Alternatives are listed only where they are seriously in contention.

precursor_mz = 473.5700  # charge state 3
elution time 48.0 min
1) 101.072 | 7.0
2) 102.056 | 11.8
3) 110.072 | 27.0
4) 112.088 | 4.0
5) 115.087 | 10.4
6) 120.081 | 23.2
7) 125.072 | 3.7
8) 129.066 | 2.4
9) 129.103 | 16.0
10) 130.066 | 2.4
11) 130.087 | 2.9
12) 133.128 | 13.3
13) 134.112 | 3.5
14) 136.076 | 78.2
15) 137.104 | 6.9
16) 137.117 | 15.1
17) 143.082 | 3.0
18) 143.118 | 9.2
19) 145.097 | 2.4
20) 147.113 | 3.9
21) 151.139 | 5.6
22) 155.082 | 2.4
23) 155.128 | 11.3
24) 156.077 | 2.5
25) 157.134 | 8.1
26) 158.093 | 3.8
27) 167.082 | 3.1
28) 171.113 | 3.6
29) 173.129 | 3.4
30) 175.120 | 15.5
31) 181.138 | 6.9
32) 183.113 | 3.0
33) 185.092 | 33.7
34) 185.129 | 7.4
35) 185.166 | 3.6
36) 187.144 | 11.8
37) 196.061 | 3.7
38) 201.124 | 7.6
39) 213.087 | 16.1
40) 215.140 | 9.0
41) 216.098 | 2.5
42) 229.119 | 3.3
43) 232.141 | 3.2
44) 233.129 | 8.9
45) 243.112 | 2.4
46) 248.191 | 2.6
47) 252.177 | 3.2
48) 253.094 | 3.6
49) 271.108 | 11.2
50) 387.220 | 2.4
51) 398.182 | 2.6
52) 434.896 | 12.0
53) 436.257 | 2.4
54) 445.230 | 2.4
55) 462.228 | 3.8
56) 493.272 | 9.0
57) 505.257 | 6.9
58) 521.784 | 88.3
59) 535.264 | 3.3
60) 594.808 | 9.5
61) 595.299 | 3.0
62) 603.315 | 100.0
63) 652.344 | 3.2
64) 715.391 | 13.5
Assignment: DPYGNRPLC(+57.02)IGR isolated at M+1 (very likely)
Modifications: carbamidomethylation on C9; Formula: C60H96N20O18S; Bonds covered: 8 of 11; From protein: Amidophosphoribosyltransferase (PPAT, Q06203); Protein's organism: Homo sapiens; Neutral mass: 1417.688 Da (M+1 peak)
Ion assignments: 175.120 (y1 +R), 232.141 (y2 +G), 505.257 (y4 +C(+57.02)I), 715.391 (y6 +PL), 493.272 (y8++ +NR), 521.784 (y9++ +G), 603.315 (y10++ +Y), 434.896 (y11+++ +P), 213.087 (b2 +DP), 158.093 (y1-NH3), 594.808 (y10-NH3++), 185.092 (a2), 143.118 (int IG-CO), 171.113 (int IG), 112.088 (immonium R-NH3), 136.076 (immonium Y)

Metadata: Organism(s): Homo sapiens. Sample details: material: cultured cells; fraction: HILIC fraction 10. The protease here was trypsin. The peptide ions were fragmented by HCD.